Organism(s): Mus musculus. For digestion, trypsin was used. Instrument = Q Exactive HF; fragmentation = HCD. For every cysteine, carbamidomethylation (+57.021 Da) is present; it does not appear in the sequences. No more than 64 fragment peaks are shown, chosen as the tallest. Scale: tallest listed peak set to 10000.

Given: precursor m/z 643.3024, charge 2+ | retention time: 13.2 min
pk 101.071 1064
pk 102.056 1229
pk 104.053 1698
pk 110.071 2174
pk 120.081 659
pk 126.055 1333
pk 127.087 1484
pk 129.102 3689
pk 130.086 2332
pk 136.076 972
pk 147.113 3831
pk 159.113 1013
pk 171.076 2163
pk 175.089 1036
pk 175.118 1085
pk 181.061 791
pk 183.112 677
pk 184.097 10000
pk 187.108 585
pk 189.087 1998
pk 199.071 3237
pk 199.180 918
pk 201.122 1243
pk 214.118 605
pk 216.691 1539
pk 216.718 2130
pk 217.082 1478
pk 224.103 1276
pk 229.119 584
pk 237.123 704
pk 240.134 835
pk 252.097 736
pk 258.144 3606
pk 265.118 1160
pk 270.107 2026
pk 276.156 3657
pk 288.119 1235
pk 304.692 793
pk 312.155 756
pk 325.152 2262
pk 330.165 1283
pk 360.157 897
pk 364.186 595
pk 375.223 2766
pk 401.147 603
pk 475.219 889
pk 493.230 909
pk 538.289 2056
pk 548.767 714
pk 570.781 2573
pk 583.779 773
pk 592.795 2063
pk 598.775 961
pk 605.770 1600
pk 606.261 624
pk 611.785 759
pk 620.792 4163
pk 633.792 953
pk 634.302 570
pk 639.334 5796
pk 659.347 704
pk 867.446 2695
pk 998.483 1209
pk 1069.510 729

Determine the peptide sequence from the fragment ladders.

The precursor appears at m/z 643.3024 with charge 2+; its neutral mass is 1284.590 Da.

y series read C-terminus first; origin at water plus a proton (19.018):
y1 147.113: +128.095 = K
y2 276.156: +129.043 = E
y3 375.223: +99.067 = V
y4 538.289: +163.066 = Y
y5 639.334: +101.045 = T
y? 867.446: +228.112 = a gap (could be D + L/I, or E + V, or M + P, in either order)
y? 998.483: +131.037 = M
The gap from the last y ion to the whole peptide (MH+) is 287.11, which corresponds to a gap (could be T + W, in either order)

With a proton (1.007) as the starting point, the b ladder from the N-terminus reads:
b2 217.082: +216.075 = a gap (could be D + T, or E + S, in either order)
b3 288.119: +71.037 = A

Sequence with mass gaps: <gap 216.075>AM<gap 228.112>TYVEK.

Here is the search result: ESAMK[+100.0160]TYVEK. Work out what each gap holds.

ES weighs 216.075, for the gap of 216.075.
K[+100.0160] weighs 228.111, for the gap of 228.112.
Its calculated mass is 1284.591 Da, and the precursor gives 1284.590.

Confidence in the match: high, 99%
Fragment annotation:
m/z 147.113: y1
m/z 276.156: y2
m/z 375.223: y3
m/z 538.289: y4
m/z 639.334: y5
m/z 867.446: y6
m/z 998.483: y7
m/z 217.082: b2
m/z 288.119: b3
m/z 129.102: y1-H2O
m/z 130.086: y1-NH3
m/z 258.144: y2-H2O
m/z 199.071: b2-H2O
m/z 270.107: b3-H2O
m/z 401.147: b4-H2O
m/z 102.056: a1
m/z 189.087: a2
m/z 634.302: precursor-H2O²⁺
m/z 201.122: internal-VE-CO
m/z 229.119: internal-VE
m/z 237.123: internal-TY-CO
m/z 265.118: internal-TY
m/z 312.155: internal-K[+100.0160]T-H2O
m/z 330.165: internal-K[+100.0160]T
m/z 360.157: internal-MK[+100.0160]
m/z 364.186: internal-TYV
m/z 475.219: internal-K[+100.0160]TY-H2O
m/z 493.230: internal-K[+100.0160]TY
m/z 104.053: M immonium
m/z 136.076: Y immonium